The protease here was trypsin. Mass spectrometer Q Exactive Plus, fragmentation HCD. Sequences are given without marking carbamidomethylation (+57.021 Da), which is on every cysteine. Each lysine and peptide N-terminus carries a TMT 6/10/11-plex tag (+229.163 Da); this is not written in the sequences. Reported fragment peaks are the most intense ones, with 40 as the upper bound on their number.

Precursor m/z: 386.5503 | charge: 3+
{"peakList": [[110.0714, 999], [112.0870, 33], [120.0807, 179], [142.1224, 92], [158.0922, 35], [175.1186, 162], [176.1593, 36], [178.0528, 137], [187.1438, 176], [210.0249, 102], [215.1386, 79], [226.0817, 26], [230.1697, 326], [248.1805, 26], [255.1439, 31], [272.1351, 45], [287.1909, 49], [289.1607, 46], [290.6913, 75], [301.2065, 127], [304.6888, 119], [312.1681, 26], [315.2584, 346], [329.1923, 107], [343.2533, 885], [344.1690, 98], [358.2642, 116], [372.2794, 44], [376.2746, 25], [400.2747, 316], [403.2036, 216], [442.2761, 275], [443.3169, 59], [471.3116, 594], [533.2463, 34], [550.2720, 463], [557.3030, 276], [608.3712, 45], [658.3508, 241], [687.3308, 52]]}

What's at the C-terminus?
R (arginine).

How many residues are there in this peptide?
The peptide has 8 residues.

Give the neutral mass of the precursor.
Using (m/z − 1.00728) × 3, the mass is 1156.629 Da.

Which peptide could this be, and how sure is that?
AVAHFNNR (99%)

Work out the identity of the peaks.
{"110.0714": "imm(H)", "112.0870": "imm(R-NH3)", "120.0807": "imm(F)", "158.0922": "y1-NH3", "175.1186": "y1", "230.1697": "tag ion", "272.1351": "y2-NH3", "289.1607": "y2", "301.2065": "b1", "304.6888": "b4 2+", "344.1690": "y5 2+", "372.2794": "a2", "400.2747": "b2", "403.2036": "y3", "443.3169": "a3", "471.3116": "b3", "533.2463": "y4-NH3", "550.2720": "y4", "608.3712": "b4", "687.3308": "y5"}

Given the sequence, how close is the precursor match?
theoretical_mz=386.5508; error=-1.2 ppm.

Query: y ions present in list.
y1, y2, y3, y4 and y5.